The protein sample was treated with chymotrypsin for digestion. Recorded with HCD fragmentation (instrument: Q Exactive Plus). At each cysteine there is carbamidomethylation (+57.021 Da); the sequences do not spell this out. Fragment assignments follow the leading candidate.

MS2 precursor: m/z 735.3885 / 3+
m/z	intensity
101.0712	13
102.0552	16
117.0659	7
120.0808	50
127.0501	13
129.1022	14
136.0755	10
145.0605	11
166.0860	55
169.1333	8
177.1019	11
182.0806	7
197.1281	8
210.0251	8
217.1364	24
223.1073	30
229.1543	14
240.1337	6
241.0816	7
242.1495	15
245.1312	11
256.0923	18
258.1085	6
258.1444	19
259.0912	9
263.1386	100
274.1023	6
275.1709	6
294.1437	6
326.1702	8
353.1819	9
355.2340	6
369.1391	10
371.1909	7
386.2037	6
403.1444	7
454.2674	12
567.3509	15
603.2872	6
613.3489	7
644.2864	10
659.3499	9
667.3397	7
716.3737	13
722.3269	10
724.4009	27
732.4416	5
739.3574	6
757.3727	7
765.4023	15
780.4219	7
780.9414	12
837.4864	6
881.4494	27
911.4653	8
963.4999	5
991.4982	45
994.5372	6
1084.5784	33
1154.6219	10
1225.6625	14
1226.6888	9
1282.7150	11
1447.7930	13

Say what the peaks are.
- 166.0860: y1
- 223.1073: y2
- 294.1437: y3
- 881.4494: y8
- 994.5372: y9
- 1447.7930: y13
- 724.4009: y13^2
- 780.9414: y14^2
- 837.4864: y15^2
- 145.0605: b2
- 274.1023: b3
- 403.1444: b4
- 644.2864: b6
- 757.3727: b7
- 127.0501: b2-H2O
- 256.0923: b3-H2O
- 739.3574: b7-H2O
- 117.0659: a2
- 326.1702: int PVE
- 353.1819: int EQL-H2O
- 355.2340: int QLL
- 371.1909: int EQL
- 454.2674: int PVEK
- 567.3509: int PVEKL
- 659.3499: int PKYAQA
- 101.0712: Imm-Q
- 102.0552: Imm-E
- 120.0808: Imm-F
- 136.0755: Imm-Y

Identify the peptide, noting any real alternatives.
GSEEQLLPVEKLPKYAQAGF
ID confidence: near certain

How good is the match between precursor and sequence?
By calculation the m/z is 735.3914, which means an error of -4.0 ppm.

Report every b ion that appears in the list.
b2, b3, b4, b6 and b7.